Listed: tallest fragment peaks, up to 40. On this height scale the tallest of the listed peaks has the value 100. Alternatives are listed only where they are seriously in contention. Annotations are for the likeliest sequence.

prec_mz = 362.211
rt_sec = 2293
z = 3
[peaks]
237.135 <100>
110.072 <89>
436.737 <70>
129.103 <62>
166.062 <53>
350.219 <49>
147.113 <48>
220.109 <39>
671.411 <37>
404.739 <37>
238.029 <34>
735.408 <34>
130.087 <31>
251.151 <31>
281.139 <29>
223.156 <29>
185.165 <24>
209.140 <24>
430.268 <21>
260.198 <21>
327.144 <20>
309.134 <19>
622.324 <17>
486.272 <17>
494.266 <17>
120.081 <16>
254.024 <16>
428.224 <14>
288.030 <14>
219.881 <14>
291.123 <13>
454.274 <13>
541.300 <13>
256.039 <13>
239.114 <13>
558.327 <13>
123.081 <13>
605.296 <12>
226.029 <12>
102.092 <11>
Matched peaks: 147.113 [y1 +K]; 260.198 [y2 +L]; 494.266 [y4 +SM(ox)]; 622.324 [y5 +Q]; 735.408 [y6 +I]; 436.737 [y7^2+ +H]; 486.272 [y8^2+ +V]; 350.219 [b3 +LVH]; 129.103 [y1-H2O]; 130.087 [y1-NH3]; 430.268 [y4-CH4SO]; 558.327 [y5-CH4SO]; 605.296 [y5-NH3]; 671.411 [y6-CH4SO]; 404.739 [y7-CH4SO^2+]; 428.224 [y7-NH3^2+]; 454.274 [y8-CH4SO^2+]; 185.165 [a2]; 110.072 [Imm-H]
Matches:
- LVHIQSM(ox)LK: 0.99
Mods: oxidation on M7; Theoretical neutral mass: 1083.6111 Da; Explained intensity: 54%; Bond coverage: 7 of 8; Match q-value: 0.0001

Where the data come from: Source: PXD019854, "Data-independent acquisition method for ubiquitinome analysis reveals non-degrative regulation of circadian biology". The sample was sourced from Homo sapiens. Protease: trypsin. Fragmentation was carried out by HCD, with Q Exactive as the instrument.